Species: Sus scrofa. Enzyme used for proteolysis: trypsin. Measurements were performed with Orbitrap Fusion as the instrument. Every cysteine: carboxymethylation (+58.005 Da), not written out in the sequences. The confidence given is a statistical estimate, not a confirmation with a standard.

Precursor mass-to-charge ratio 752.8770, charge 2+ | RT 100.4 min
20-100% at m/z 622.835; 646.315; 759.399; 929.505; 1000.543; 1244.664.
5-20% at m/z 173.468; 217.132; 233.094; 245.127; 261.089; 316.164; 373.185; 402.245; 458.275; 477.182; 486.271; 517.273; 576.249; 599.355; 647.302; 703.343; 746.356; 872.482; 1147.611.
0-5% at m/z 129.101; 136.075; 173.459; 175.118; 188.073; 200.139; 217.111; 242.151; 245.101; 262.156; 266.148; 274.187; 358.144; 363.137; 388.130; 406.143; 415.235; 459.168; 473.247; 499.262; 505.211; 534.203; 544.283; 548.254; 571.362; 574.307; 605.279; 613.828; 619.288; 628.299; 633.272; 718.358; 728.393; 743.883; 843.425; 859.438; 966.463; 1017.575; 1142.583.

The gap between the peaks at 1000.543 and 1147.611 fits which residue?
Spacing 147.068 -> phenylalanine (F), residue mass 147.068.

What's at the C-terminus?
R, that is, arginine.

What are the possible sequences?
VCPFAGILEN[+0.9840]GAVR [0.99]

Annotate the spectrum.
mz,ion
175.118,y1+
217.132,PF-CO internal
233.094,a2+
242.151,AGI internal
245.127,PF internal
261.089,b2+
274.187,y2+
316.164,PFA internal
358.144,b3+
373.185,PFAG internal
402.245,y4+
406.143,CPF internal
477.182,CPFA internal
486.271,PFAGI internal
505.211,b4+
517.273,y5+
548.254,a5+
574.307,y11++
576.249,b5+
599.355,PFAGIL internal
605.279,a6+
613.828,y12-H2O++
622.835,y12++
628.299,y6-H2O+
633.272,b6+
646.315,y6+
703.343,y13++
718.358,a7+
746.356,b7+
759.399,y7+
859.438,b8+
872.482,y8+
929.505,y9+
1000.543,y10+
1147.611,y11+
1244.664,y12+

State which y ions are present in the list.
y1, y2, y4, y5, y6, y7, y8, y9, y10, y11, y12 and y13.

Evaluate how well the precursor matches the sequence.
The computed m/z is 752.8769; the error is therefore +0.2 ppm.